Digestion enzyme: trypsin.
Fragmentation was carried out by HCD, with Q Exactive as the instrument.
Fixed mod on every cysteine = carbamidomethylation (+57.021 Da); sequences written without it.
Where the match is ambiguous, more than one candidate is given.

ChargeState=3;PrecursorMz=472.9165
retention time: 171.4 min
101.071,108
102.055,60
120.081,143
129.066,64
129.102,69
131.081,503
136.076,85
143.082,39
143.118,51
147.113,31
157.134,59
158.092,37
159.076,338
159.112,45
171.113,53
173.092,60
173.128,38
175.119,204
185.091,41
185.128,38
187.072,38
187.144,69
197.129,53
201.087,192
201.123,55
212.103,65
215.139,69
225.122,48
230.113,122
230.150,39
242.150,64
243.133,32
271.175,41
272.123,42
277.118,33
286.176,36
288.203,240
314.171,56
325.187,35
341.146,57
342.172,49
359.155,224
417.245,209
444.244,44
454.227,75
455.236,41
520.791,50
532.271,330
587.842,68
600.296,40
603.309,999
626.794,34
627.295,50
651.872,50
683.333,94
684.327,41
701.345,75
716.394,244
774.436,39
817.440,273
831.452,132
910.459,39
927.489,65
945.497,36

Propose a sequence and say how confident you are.
- SAAEIQTLADELR [secure]

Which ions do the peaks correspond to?
- imm. Q, 101.071
- imm. E, 102.055
- a2+, 131.081
- internal AA, 143.082
- internal LA-CO, 157.134
- y1-NH3+, 158.092
- b2+, 159.076
- internal AE-CO, 173.092
- y1+, 175.119
- internal LA, 185.128
- internal AD, 187.072
- internal TL-CO, 187.144
- internal TL-H2O, 197.129
- internal AE, 201.087
- b3-H2O+, 212.103
- internal TL, 215.139
- internal EI-H2O, 225.122
- b3+, 230.113
- internal IQ, 242.150
- internal EI, 243.133
- y2-NH3+, 271.175
- internal AAE, 272.123
- internal TLA, 286.176
- y2+, 288.203
- internal AEI, 314.171
- b4-H2O+, 341.146
- b4+, 359.155
- y3+, 417.245
- b5-H2O+, 454.227
- y9-H2O++, 520.791
- y4+, 532.271
- b6+, 600.296
- y5+, 603.309
- b7-H2O+, 683.333
- b7+, 701.345
- y6+, 716.394
- y7+, 817.440
- y8-H2O+, 927.489
- y8+, 945.497

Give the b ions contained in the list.
b2, b3, b4, b6 and b7.